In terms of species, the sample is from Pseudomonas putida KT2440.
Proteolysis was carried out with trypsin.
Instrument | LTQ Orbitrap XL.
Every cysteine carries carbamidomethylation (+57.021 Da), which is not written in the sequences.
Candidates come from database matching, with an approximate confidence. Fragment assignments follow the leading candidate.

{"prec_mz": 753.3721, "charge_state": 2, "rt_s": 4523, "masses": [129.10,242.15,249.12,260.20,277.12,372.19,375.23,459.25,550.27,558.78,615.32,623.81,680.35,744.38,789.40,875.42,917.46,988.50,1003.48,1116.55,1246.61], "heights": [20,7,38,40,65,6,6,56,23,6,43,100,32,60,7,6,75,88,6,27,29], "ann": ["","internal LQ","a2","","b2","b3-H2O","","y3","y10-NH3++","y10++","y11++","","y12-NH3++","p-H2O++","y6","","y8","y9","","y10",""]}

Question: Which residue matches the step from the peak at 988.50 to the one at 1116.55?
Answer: It works out to 128.05, which fits glutamine (Q) (residue mass 128.06).

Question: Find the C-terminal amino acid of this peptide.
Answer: Arginine, R.

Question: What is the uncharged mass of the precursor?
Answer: 1504.730 Da, from (m/z − 1.00728) × 2.

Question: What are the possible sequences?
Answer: EFLQAGASKDHFR (highly likely)

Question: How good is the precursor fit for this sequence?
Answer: Compared with the calculated m/z (753.3784), the error amounts to -8.4 ppm.

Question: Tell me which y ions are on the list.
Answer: y3, y6, y8, y9, y10 and y11.